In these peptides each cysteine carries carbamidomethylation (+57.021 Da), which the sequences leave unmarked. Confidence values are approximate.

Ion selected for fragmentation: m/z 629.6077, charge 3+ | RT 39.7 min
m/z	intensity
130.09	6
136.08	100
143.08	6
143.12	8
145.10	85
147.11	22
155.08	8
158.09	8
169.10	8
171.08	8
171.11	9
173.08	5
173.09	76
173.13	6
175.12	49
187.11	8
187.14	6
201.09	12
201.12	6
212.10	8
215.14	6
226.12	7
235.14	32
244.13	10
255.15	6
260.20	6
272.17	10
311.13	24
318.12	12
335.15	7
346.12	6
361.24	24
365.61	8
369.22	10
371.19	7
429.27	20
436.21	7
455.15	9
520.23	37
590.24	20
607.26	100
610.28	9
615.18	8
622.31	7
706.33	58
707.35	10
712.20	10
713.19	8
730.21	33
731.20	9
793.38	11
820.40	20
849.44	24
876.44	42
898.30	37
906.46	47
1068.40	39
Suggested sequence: CDSHDDPALGLVSGQCR - 0.99
Chemical formula: C74H119N25O29S2
Precursor error: -1.8 ppm
Share of listed intensity explained: 42%
Cleavages seen: 10 of 16
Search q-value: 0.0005
From protein: Laminin subunit beta-2 (LAMB2, P55268)
Location: 423-439
Species: Homo sapiens
Precursor neutral mass: 1885.801 Da
Order taken from the database: C1-D5, P7-A8, G14-Q15
Annotated peaks:
| m/z | ion |
|---|---|
| 158.09 | y1-17 |
| 175.12 | y1 |
| 226.12 | VSG-18 internal |
| 244.13 | VSG internal |
| 318.12 | y2-17 |
| 335.15 | y2 |
| 346.12 | GQC internal |
| 365.61 | b6^2 |
| 455.15 | DSHD internal |
| 520.23 | y4 |
| 590.24 | y5-17 |
| 607.26 | y5 |
| 615.18 | b5 |
| 706.33 | y6 |
| 712.20 | b6-18 |
| 730.21 | b6 |
| 876.44 | y8 |
| 898.30 | b8 |
| 1068.40 | b10 |

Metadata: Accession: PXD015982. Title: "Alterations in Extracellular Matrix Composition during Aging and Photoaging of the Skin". This sample is of Homo sapiens origin. The sample: material: skin, forearm (sun-exposed). Peptides were generated by digestion with trypsin. Measurements were performed with LTQ Orbitrap Velos as the instrument.